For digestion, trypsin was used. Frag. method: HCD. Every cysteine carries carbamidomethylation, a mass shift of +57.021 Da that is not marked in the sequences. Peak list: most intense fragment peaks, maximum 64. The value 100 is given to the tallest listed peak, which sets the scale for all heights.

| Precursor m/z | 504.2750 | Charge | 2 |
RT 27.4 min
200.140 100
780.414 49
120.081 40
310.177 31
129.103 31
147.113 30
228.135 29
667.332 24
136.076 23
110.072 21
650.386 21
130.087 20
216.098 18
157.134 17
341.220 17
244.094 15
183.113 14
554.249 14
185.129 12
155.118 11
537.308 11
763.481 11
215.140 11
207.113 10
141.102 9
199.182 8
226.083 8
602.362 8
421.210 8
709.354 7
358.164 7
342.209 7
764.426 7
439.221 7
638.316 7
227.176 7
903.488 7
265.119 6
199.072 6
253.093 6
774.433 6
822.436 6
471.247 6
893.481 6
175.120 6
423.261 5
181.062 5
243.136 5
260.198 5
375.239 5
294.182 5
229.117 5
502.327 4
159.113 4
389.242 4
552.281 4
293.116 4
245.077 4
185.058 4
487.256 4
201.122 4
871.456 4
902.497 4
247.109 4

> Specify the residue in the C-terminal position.
Lysine (K).

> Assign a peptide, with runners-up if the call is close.
NILLDEYK
Confidence: 99%

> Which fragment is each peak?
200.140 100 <a2>
780.414 49 <y6>
120.081 40 <unassigned>
310.177 31 <y2>
129.103 31 <y1-H2O>
147.113 30 <y1>
228.135 29 <b2>
667.332 24 <y5>
136.076 23 <immonium Y>
110.072 21 <unassigned>
650.386 21 <unassigned>
130.087 20 <y1-NH3>
216.098 18 <unassigned>
157.134 17 <unassigned>
341.220 17 <b3>
244.094 15 <unassigned>
183.113 14 <unassigned>
554.249 14 <y4>
185.129 12 <unassigned>
155.118 11 <unassigned>
537.308 11 <unassigned>
763.481 11 <unassigned>
215.140 11 <unassigned>
207.113 10 <unassigned>
141.102 9 <unassigned>
199.182 8 <internal IL-CO>
226.083 8 <unassigned>
602.362 8 <unassigned>
421.210 8 <y3-H2O>
709.354 7 <unassigned>
358.164 7 <internal LDE>
342.209 7 <unassigned>
764.426 7 <unassigned>
439.221 7 <y3>
638.316 7 <unassigned>
227.176 7 <internal IL>
903.488 7 <unassigned>
265.119 6 <internal EY-CO>
199.072 6 <unassigned>
253.093 6 <unassigned>
774.433 6 <unassigned>
822.436 6 <unassigned>
471.247 6 <internal LLDE>
893.481 6 <unassigned>
175.120 6 <unassigned>
423.261 5 <unassigned>
181.062 5 <unassigned>
243.136 5 <unassigned>
260.198 5 <unassigned>
375.239 5 <unassigned>
294.182 5 <unassigned>
229.117 5 <internal LD>
502.327 4 <unassigned>
159.113 4 <unassigned>
389.242 4 <unassigned>
552.281 4 <unassigned>
293.116 4 <internal EY>
245.077 4 <internal DE>
185.058 4 <unassigned>
487.256 4 <unassigned>
201.122 4 <internal LD-CO>
871.456 4 <unassigned>
902.497 4 <unassigned>
247.109 4 <unassigned>